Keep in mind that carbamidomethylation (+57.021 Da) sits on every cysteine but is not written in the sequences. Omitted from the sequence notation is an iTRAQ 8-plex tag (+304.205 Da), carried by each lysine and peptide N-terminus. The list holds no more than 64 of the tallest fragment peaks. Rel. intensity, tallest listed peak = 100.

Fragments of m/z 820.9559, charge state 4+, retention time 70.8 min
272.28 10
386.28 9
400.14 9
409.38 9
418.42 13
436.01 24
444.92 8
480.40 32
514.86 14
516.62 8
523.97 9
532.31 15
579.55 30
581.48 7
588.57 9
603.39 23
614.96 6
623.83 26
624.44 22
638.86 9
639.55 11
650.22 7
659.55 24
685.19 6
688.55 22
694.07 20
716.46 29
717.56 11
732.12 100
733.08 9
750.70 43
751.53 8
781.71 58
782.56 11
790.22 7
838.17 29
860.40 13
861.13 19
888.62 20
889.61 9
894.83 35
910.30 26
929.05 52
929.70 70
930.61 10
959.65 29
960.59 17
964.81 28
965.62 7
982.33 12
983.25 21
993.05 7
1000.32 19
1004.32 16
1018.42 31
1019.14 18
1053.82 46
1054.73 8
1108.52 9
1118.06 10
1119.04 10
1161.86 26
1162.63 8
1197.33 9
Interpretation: no reliable match

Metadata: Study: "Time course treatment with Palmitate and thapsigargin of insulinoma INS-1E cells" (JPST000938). Origin (species): Rattus rattus. Experimental condition: material: INS-1E insulinoma cells; strain: INS-1E. Proteins were proteolysed with trypsin. Spectra from LTQ Orbitrap Velos, fragmentation method CID. Fragment m/z values are accurate only to about 0.5.